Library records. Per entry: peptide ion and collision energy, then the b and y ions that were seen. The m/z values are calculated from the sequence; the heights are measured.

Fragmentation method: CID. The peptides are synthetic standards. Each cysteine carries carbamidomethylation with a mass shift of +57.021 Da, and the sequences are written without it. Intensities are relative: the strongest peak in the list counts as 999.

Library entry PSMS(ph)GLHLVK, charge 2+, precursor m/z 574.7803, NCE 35
185.092 10 b2+
246.181 20 y2+
316.133 30 b3+
359.265 30 y3+
452.193 30 b8++
482.738 80 y8++
483.131 10 b4+
496.324 50 y4+
501.728 30 b9++
526.254 999 y9++
540.152 20 b5+
653.236 20 b6+
666.430 40 y6+
790.295 20 b7+
833.428 20 y7+
903.379 20 b8+
964.469 20 y8+
1002.448 50 b9+

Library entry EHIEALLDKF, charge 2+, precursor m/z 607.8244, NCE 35
267.109 368 b2+
294.181 403 y2+
353.710 53 y6++
380.193 315 b3+
403.724 53 b7++
409.208 368 y3+
461.237 140 b8++
509.235 175 b4+
522.292 526 y4+
525.285 999 b9++
543.303 298 y9++
580.273 245 b5+
635.376 315 y5+
693.357 350 b6+
706.413 473 y6+
806.441 456 b7+
835.456 719 y7+
921.468 648 b8+
948.540 911 y8+
1049.563 175 b9+

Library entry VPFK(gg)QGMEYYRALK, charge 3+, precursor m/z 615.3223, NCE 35
407.235 333 y6++
471.756 167 y7++
487.335 167 y4+
565.787 250 y9++
586.335 333 b4+
597.784 333 b9++
629.816 167 y10++
650.398 250 y5+
714.393 83 b5+
750.885 500 y11++
757.366 167 b11++
792.885 250 b12++
813.462 333 y6+
824.419 999 y12++
849.427 500 b13++
872.946 832 y13++
942.504 167 y7+

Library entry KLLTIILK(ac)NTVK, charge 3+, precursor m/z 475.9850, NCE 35
147.113 80 y1+
246.181 70 y2+
285.205 20 b5++
316.192 100 y5++
341.747 320 b6++
347.229 40 y3+
355.270 40 b3+
372.734 679 y6++
398.289 380 b7++
429.276 490 y7++
456.318 100 b4+
461.272 390 y4+
483.342 90 b8++
536.342 30 y9++
540.363 30 b9++
569.402 989 b5+
590.887 120 b10++
592.884 40 y10++
631.377 999 y5+
640.421 470 b11++
649.426 40 y11++
682.486 679 b6+
744.461 739 y6+
795.570 60 b7+
857.545 50 y7+

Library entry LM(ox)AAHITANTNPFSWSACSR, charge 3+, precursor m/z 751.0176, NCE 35
261.127 40 b2+
262.151 110 y2+
290.629 10 y5++
332.164 30 b3+
377.699 20 b7++
383.669 60 y6++
403.201 60 b4+
422.182 390 y3+
427.185 60 y7++
470.239 100 b9++
493.219 659 y4+
500.719 40 y8++
520.763 170 b10++
540.260 190 b5+
549.245 999 y9++
577.785 659 b11++
580.251 899 y5+
606.267 190 y10++
626.311 160 b12++
653.344 120 b6+
656.791 70 y11++
699.845 360 b13++
713.812 60 y12++
743.361 270 b14++
754.392 30 b7+
766.330 639 y6+
799.854 70 y14++
825.429 140 b8+
836.401 190 b15++
853.362 759 y7+
856.396 50 y15++
879.917 400 b16++
915.436 270 b17++
924.926 40 y16++
939.472 100 b9+
995.451 210 b18++
1000.431 210 y8+
1038.967 80 b19++
1040.519 130 b10+
1069.481 30 y19++
1097.483 969 y9+
1154.562 579 b11+
1211.526 60 y10+
1485.715 10 b14+

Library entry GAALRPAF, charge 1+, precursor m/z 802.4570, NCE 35
237.123 10 y2+
313.187 90 b4+
334.176 180 y3+
469.288 999 b5+
490.277 30 y4+
566.341 30 b6+
603.361 40 y5+
637.378 300 b7+
674.398 40 y6+

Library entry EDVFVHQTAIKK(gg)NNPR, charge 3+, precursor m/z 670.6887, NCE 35
245.077 60 b2+
250.632 20 y4++
272.172 40 y2+
344.145 50 b3+
371.701 70 y5++
386.215 40 y3+
428.203 70 b7++
435.749 100 y6++
478.727 20 b8++
491.214 50 b4+
492.291 70 y7++
500.258 130 y4+
514.246 30 b9++
527.809 90 y8++
570.788 100 b10++
578.333 90 y9++
590.282 80 b5+
634.835 150 b11++
642.363 300 y10++
710.892 999 y11++
727.341 40 b6+
742.395 150 y5+
755.904 60 b12++
760.426 240 y12++
812.926 40 b13++
833.960 290 y13++
855.400 50 b7+
869.947 130 b14++
870.490 110 y6+
883.495 150 y14++
918.474 20 b15++
941.008 50 y15++
956.447 10 b8+
983.574 30 y7+
1027.484 20 b9+
1054.612 10 y8+
1140.568 30 b10+
1155.659 50 y9+

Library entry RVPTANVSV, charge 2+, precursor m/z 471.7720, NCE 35
205.118 340 y2+
256.177 80 b2+
304.187 30 y3+
320.182 20 b6++
369.716 340 b7++
413.233 999 b8++
418.230 20 y4+
454.277 130 b4+
525.314 30 b5+
639.357 140 b6+
687.367 90 y7+
738.426 699 b7+
825.458 140 b8+

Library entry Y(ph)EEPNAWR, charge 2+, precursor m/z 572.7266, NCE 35
175.119 60 y1+
361.198 300 y2+
373.080 509 b2+
386.690 20 y6++
432.235 60 y3+
502.122 260 b3+
546.278 50 y4+
643.331 999 y5+
713.218 40 b5+
772.374 380 y6+
784.255 230 b6+
901.416 20 y7+
970.334 140 b7+

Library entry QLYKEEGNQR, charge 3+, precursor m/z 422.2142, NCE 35
405.213 285 b3+
430.715 714 y7++
474.242 571 y4+
512.246 999 y8++